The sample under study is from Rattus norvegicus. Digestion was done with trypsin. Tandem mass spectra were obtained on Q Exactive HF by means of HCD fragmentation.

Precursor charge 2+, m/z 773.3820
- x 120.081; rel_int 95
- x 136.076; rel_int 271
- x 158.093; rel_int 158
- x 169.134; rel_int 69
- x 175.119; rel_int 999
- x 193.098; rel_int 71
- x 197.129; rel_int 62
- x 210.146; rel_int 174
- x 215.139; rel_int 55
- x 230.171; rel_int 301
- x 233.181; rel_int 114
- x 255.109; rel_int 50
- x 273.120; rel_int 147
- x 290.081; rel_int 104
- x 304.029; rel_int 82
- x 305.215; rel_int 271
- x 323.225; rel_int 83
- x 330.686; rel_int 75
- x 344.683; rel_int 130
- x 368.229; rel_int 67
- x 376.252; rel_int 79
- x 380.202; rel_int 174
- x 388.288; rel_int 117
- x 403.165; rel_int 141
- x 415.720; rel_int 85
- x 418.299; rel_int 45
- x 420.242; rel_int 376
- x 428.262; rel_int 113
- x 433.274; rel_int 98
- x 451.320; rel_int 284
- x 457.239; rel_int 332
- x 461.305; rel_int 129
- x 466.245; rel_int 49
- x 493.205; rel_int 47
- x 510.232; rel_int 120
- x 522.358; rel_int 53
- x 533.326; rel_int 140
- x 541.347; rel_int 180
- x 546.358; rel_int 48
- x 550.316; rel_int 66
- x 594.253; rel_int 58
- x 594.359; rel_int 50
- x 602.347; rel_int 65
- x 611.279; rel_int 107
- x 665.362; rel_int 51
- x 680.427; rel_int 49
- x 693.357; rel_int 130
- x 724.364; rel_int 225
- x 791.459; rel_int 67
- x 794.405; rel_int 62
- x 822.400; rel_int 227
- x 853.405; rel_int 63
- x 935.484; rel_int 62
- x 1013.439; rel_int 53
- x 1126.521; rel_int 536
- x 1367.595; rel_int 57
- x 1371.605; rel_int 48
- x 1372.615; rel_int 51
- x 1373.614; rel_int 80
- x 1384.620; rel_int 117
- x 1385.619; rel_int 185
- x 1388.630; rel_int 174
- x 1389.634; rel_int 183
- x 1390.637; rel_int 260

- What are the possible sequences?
  (+304.21)-DLC(+57.02)ELTGYDR
How sure: 0.99

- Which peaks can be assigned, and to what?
  y(1) = 175.119 | y(9) = 1126.521 | b(1) = 420.242 | imm. Y = 136.076 | tag ion = 305.215 | b(4) = 822.400 | y(6) = 724.364 | y(1)-NH3 = 158.093 | y(2)-NH3 = 273.120 | int(LC(+57.02)E) = 403.165 | b(2) = 533.326 | b(3) = 693.357 | y(4) = 510.232 | y(5) = 611.279 | int(C(+57.02)E) = 290.081 | y(7) = 853.405 | b(5) = 935.484 | a(4) = 794.405 | int(LT-H2O) = 197.129 | y(5)-NH3 = 594.253 | int(LT) = 215.139 | y(8) = 1013.439 | a(3) = 665.362 | y(4)-NH3 = 493.205

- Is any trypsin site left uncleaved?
  No missed cleavages.

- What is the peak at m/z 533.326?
  It is b(2) at m/z 533.326: the first 2 residues (DL), charge 1+.